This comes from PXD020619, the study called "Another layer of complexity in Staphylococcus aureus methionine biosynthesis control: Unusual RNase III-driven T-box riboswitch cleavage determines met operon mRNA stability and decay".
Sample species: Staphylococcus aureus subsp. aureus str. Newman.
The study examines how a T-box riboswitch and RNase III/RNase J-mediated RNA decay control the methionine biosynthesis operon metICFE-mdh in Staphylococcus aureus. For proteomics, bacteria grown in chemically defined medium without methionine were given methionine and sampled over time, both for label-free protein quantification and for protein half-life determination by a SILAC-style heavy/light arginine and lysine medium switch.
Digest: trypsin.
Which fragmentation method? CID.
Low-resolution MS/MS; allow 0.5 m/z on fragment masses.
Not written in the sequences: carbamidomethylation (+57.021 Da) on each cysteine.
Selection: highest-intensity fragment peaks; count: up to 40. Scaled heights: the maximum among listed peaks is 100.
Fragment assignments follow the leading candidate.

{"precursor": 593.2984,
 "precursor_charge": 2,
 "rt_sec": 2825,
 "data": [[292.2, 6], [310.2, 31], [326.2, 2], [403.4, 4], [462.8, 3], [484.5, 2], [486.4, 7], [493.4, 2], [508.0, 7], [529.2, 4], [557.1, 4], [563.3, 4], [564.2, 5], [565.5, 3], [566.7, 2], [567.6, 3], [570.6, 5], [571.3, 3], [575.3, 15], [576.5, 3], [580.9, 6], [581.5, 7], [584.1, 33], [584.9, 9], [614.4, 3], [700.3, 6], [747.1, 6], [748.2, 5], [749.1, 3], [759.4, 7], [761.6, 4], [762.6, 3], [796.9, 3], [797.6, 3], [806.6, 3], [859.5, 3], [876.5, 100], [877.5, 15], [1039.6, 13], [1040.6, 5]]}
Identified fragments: y2 = 310.2, y6 = 700.3, b4 = 486.4, b6 = 614.4, b7 = 761.6, b8 = 876.5, b9 = 1039.6, y2-H2O = 292.2, b8-NH3 = 859.5, p-H2O(2+) = 584.1, b8+i = 877.5, b9+i = 1040.6
Possible peptides:
1. RISEAGFDYK (99%)
Mods: none | Monoisotopic mass: 1184.5826 Da | Mass error: -0.3 ppm | Explained intensity: 64% | Bonds covered: 5 of 9 | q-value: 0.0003 | Protein match: Uncharacterized protein (NWMN_1635, A0A0H3KDC8) | Organism: Staphylococcus aureus